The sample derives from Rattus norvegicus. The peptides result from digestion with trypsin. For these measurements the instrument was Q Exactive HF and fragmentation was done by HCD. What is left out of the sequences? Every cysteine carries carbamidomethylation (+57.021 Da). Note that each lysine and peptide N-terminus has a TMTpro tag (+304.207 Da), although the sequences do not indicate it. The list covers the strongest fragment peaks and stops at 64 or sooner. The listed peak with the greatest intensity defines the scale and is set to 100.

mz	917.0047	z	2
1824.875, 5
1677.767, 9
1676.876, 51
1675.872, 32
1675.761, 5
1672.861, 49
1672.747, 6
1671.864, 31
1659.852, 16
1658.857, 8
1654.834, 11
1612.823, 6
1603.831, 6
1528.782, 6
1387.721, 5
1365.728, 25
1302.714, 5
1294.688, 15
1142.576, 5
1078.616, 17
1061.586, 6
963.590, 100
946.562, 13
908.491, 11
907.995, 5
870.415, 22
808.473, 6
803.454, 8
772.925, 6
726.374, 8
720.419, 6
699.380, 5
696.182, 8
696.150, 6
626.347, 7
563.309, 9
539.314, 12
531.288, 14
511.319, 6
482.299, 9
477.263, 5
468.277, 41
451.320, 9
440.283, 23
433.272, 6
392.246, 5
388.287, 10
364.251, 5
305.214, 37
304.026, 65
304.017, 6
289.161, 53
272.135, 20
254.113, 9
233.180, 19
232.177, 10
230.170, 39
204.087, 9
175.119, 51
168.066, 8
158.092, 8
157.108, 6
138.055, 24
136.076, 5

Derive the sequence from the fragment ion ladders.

The neutral mass is 1831.995 Da for the 2+ precursor at m/z 917.0047.

y series, read from the C-terminus, beginning at water plus a proton (19.018):
y1 175.119: +156.101 = R
y2 289.161: +114.042 = N
y4 531.288: +242.127 = possibly E + L/I
y5 963.590: +432.302 = K(+304.21)
y6 1078.616: +115.026 = D
y8 1294.688: +216.072 = possibly D + T, or E + S
y9 1365.728: +71.040 = A
Between the last y ion and the whole peptide (MH+): 467.27 = Y with the terminal +304.21

From the N-terminus, the b series, with one proton (1.007) as its origin:
b1 468.277: +467.270 = Y with the terminal +304.21
b2 539.314: +71.037 = A
b3 626.347: +87.033 = S
b5 870.415: +244.068 = possibly D + E
b6 1302.714: +432.299 = K(+304.21)

Across the two ladders, b 626.347 to the complement of y 1078.616: 129.05 = E

Sequence with mass gaps: YASEDK(242.127 Da)NR.

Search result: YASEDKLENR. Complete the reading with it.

LE weighs 242.127, for the gap of 242.127.
Calculated mass 1831.993 Da; observed 1831.995 Da.

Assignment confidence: 0.99
What each peak is:
y5: 963.59
y2: 289.16
y1: 175.12
b1: 468.28
cleaved tag: 305.21
y9: 1365.73
a1: 440.28
b5: 870.42
y2-NH3: 272.14
y6: 1078.62
y8: 1294.69
y4: 531.29
y5-NH3: 946.56
b2: 539.31
parent-NH3²⁺: 908.49
y5²⁺: 482.30
y1-NH3: 158.09
b3: 626.35
y6-NH3: 1061.59
y1-H2O: 157.11
a2: 511.32
b8²⁺: 772.93
parent-H2O²⁺: 908.00
Imm-Y: 136.08
b6: 1302.71